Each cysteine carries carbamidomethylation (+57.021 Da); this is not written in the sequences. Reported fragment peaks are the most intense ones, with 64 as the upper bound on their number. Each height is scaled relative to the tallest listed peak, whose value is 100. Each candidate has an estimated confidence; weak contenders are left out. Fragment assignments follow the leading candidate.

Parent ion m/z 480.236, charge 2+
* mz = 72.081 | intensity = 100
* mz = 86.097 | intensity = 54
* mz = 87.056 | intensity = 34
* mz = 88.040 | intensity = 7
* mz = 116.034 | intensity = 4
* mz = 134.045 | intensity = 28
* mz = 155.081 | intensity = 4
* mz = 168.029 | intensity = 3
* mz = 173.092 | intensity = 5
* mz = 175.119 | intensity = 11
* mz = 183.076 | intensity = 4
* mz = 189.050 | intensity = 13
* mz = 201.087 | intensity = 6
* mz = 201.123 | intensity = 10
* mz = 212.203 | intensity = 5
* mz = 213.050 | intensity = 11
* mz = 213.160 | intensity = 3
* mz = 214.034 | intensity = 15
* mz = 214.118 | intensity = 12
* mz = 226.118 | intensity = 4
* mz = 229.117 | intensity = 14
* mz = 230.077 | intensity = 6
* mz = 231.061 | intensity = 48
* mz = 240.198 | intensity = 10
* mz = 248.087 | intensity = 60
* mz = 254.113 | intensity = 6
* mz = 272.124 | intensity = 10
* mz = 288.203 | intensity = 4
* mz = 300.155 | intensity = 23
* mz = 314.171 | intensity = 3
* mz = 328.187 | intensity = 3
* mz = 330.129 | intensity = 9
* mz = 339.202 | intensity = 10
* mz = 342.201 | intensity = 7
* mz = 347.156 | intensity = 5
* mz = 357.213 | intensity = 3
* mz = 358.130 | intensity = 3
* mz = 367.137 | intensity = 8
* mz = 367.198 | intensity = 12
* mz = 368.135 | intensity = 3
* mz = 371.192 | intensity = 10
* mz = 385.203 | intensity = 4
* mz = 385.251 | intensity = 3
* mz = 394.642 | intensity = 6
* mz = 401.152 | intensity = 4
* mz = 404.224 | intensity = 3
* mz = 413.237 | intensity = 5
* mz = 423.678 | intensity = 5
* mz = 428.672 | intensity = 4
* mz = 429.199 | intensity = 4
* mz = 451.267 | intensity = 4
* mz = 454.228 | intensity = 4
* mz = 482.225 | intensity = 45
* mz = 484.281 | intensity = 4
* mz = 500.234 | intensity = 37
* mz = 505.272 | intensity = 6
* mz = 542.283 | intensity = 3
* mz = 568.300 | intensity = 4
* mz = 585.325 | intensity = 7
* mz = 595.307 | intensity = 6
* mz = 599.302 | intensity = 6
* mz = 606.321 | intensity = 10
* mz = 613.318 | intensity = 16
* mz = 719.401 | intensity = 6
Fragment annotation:
  134.045 y1
  248.087 y2
  347.156 y3
  201.087 b2
  272.124 b3
  385.203 b4
  500.234 b5
  613.318 b6
  116.034 y1-H2O
  230.077 y2-H2O
  231.061 y2-NH3
  330.129 y3-NH3
  183.076 b2-H2O
  254.113 b3-H2O
  367.198 b4-H2O
  482.225 b5-H2O
  595.307 b6-H2O
  173.092 a2
  357.213 a4
  585.325 a6
  201.123 internal LD-CO
  213.160 internal IV
  214.118 internal VN
  229.117 internal LD
  300.155 internal ALD
  328.187 internal DIV
  342.201 internal LDI
  371.192 internal AALD
  413.237 internal ALDI
  72.081 immonium V
  86.097 immonium L/I
  87.056 immonium N
  88.040 immonium D
Assignment: EAALDIVND
Certainty: confident, 99%
Other contenders: none in contention
Modified residues: none | Calculated mass: 958.4607 Da | Bonds covered: 7 of 8 | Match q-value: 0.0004 | Protein's organism: Synechocystis sp. | Specificity: one end was not made by the enzyme

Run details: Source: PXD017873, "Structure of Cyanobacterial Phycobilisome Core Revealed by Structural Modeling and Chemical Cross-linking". Biological source: Synechocystis sp. PCC 6803 substr. GT-S. Sample conditions: treatment: BS3 chemical cross-linking. The digestion used trypsin. Instrument = Q Exactive HF.